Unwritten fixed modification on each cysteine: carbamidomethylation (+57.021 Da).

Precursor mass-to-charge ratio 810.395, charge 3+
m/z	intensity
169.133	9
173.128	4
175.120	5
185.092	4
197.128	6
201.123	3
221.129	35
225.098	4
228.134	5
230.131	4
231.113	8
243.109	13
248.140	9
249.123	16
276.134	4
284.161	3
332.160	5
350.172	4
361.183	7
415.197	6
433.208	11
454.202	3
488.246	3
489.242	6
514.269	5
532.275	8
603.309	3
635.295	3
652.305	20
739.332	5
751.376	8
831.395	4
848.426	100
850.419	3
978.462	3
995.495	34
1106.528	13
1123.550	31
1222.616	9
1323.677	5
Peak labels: int PV-CO at 169.133, int TV-CO at 173.128, y1 at 175.120, int PV at 197.128, int TV at 201.123, a2 at 221.129, int VQ at 228.134, b2-H2O at 231.113, int NQ at 243.109, int QF-CO at 248.140, b2 at 249.123, int QF at 276.134, b3-H2O at 332.160, b3 at 350.172, y3 at 361.183, b4-H2O at 433.208, y4 at 489.242, b5-H2O at 532.275, b6-H2O at 603.309, y5 at 652.305, y6 at 751.376, y7-NH3 at 831.395, y7 at 848.426, b9 at 978.462, y8 at 995.495, b10 at 1106.528, y9 at 1123.550, y10 at 1222.616, y11 at 1323.677
Candidate peptides:
- TFTTVADNQQTVQFPVYQGER: 0.99
Calculated mass: 2428.1659 Da; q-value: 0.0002; Precursor neutral mass: 2428.163 Da; Stretches of unproven order: T1-F2, T4-Q9, G19-E20

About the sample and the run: Sample: Verticillium dahliae JR2. Conditions of this sample: strain: JR2; material: mycelium; medium: potato dextrose medium; time: 5 days growth; extract: GFP-Trap pull-down eluate. Protein digestion was performed with trypsin. For these measurements the instrument was Q Exactive HF. These are deconvoluted peaks, so an ion of higher charge, the precursor included, can appear at its 1+ m/z.